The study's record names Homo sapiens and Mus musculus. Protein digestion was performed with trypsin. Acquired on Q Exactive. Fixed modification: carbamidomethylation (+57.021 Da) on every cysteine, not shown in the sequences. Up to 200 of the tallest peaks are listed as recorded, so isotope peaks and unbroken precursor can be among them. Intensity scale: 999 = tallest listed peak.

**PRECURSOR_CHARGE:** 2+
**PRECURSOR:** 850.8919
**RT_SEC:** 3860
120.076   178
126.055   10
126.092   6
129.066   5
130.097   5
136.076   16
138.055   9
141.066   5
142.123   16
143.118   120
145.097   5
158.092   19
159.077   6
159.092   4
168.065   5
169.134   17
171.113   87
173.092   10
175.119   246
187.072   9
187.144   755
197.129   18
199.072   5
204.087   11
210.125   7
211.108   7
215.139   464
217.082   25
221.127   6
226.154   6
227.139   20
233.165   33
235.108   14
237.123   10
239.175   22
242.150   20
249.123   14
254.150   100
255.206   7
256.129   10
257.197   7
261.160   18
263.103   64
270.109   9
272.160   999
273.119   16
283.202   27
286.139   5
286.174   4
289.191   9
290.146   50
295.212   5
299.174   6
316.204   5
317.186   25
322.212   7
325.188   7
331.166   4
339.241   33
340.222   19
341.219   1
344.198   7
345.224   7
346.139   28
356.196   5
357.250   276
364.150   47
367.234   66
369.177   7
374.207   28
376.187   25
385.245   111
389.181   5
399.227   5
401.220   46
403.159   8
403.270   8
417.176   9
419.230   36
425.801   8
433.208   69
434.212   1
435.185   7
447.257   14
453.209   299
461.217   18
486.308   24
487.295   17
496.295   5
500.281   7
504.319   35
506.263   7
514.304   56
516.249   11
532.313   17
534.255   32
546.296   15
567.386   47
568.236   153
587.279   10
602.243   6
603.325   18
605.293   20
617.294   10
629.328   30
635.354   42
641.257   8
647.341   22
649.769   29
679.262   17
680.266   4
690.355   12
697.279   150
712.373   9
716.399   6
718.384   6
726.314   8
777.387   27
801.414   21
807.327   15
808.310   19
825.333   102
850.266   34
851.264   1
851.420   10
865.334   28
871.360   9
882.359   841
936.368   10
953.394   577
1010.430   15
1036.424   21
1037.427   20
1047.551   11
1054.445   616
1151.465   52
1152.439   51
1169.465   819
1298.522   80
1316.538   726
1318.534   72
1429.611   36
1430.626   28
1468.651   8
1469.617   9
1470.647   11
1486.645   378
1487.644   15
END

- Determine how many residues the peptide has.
  The peptide is 15 residues long.

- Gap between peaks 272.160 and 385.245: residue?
  The observed gap, 113.085, agrees with the residue mass of leucine or isoleucine (L/I), 113.084.

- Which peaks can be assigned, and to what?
  129.07 is internal-AG | 136.08 is immonium Y | 143.12 is internal-LG-CO | 145.10 is internal-TA-CO | 158.09 is y1-NH3 | 171.11 is internal-LG | 173.09 is internal-TA | 175.12 is y1 | 187.14 is a2 | 197.13 is b2-H2O | 199.07 is internal-DT-H2O | 215.14 is b2 | 217.08 is internal-DT | 233.17 is internal-LF-CO | 235.11 is internal-FD-CO | 254.15 is b3-H2O | 261.16 is internal-LF | 263.10 is internal-FD | 272.16 is b3 | 273.12 is y2-NH3 | 290.15 is y2 | 346.14 is internal-FDT-H2O | 357.25 is a4 | 364.15 is internal-FDT | 367.23 is b4-H2O | 376.19 is internal-LFD | 385.25 is b4 | 433.21 is internal-GLFD | 434.21 is internal-GLFD M+1 | 435.19 is internal-FDTA | 453.21 is y3 | 504.32 is a5 | 514.30 is b5-H2O | 532.31 is b5 | 568.24 is y4 | 629.33 is b6-H2O | 647.34 is b6 | 649.77 is y11-H2O^2+ | 679.26 is y5-H2O | 680.27 is y5-H2O M+1 | 697.28 is y5 | 801.41 is b8-H2O | 807.33 is y6-H2O | 808.31 is y6-NH3 | 825.33 is y6 | 865.33 is y7-NH3 | 882.36 is y7 | 936.37 is y8-NH3 | 953.39 is y8 | 1036.42 is y9-H2O | 1037.43 is y9-H2O M+1 | 1054.45 is y9 | 1151.47 is y10-H2O | 1152.44 is y10-NH3 | 1169.47 is y10 | 1298.52 is y11-H2O | 1316.54 is y11 | 1429.61 is y12 | 1430.63 is y12 M+1 | 1469.62 is y13-NH3 | 1486.65 is y13 | 1487.64 is y13 M+1

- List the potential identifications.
  TLGLFDTAGQEDYDR
Est. probability: 0.99
Other contenders: none